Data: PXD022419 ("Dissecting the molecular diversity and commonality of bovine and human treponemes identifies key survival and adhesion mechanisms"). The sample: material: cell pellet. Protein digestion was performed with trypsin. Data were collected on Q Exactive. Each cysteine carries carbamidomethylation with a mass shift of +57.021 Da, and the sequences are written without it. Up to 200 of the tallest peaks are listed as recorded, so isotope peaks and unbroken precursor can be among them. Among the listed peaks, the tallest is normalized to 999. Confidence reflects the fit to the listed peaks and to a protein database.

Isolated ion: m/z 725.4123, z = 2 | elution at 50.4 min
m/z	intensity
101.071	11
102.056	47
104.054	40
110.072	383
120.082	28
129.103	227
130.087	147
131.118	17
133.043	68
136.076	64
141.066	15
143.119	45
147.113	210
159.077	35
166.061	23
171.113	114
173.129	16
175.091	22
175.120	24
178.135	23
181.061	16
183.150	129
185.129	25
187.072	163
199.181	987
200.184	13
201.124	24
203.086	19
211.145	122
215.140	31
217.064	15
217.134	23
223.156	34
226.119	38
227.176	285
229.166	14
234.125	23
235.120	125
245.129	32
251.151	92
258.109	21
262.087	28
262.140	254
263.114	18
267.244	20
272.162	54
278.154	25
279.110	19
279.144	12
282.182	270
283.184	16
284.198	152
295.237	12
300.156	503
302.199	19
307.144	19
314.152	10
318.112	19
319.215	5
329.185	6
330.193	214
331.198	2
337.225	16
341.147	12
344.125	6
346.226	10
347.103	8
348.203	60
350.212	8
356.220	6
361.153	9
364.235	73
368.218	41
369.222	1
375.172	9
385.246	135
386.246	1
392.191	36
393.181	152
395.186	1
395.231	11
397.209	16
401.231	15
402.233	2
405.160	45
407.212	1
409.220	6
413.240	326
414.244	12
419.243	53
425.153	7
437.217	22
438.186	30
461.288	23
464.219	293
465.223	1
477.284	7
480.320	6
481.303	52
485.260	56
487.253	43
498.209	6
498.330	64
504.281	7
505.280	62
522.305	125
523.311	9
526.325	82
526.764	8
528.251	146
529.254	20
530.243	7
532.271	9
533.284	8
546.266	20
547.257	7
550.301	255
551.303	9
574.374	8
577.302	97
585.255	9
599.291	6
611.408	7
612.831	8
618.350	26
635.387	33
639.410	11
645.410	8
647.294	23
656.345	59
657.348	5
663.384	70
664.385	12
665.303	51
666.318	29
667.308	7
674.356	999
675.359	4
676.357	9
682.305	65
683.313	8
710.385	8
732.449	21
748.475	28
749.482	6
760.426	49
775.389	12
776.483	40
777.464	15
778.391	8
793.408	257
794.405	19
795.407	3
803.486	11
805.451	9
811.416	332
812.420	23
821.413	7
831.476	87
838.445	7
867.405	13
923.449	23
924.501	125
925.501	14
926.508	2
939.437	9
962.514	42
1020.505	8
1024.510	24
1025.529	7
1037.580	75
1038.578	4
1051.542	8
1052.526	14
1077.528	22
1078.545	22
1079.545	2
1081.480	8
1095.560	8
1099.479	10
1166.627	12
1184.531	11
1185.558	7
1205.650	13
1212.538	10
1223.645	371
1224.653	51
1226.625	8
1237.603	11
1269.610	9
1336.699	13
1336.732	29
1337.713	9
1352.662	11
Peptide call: IIGELIHPIAMDK (99%)
PTMs: none | Error: +2.7 ppm | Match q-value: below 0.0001 | Observed mass: 1448.810 Da | Order not shown by the fragments: none
Fragment assignments: 102.056 -> immonium E; 104.054 -> immonium M; 110.072 -> immonium H; 129.103 -> y1-H2O; 130.087 -> y1-NH3; 143.119 -> internal IG-CO; 147.113 -> y1; 159.077 -> internal GE-CO; 171.113 -> internal IG; 175.091 -> internal AM-CO; 183.150 -> internal PI-CO; 185.129 -> internal IA; 187.072 -> internal GE; 199.181 -> a2; 200.184 -> a2 iso1; 203.086 -> internal AM; 211.145 -> internal PI; 223.156 -> internal IH-CO; 227.176 -> b2; 235.120 -> internal HP; 251.151 -> internal IH; 262.140 -> y2; 282.182 -> internal PIA; 283.184 -> internal PIA iso1; 284.198 -> b3; 300.156 -> internal IGE; 318.112 -> internal AMD; 348.203 -> internal IHP; 356.220 -> internal ELI; 364.235 -> internal LIH; 375.172 -> y3-H2O; 385.246 -> a4; 386.246 -> a4 iso1; 393.181 -> y3; 395.231 -> b4-H2O; 397.209 -> y7-H2O^2; 413.240 -> b4; 414.244 -> b4 iso1; 419.243 -> internal HPIA; 461.288 -> internal LIHP; 464.219 -> y4; 465.223 -> y4 iso1; 498.330 -> a5; 526.325 -> b5; 528.251 -> internal PIAMD; 529.254 -> internal PIAMD iso1; 577.302 -> y5; 639.410 -> b6; 656.345 -> y6-H2O; 657.348 -> y6-H2O iso1; 674.356 -> y6; 675.359 -> y6 iso1; 793.408 -> y7-H2O; 794.405 -> y7-H2O iso1; 795.407 -> y7-H2O iso2; 811.416 -> y7; 812.420 -> y7 iso1; 924.501 -> y8; 925.501 -> y8 iso1; 926.508 -> y8 iso2; 1037.580 -> y9; 1038.578 -> y9 iso1; 1166.627 -> y10; 1223.645 -> y11; 1224.653 -> y11 iso1; 1336.732 -> y12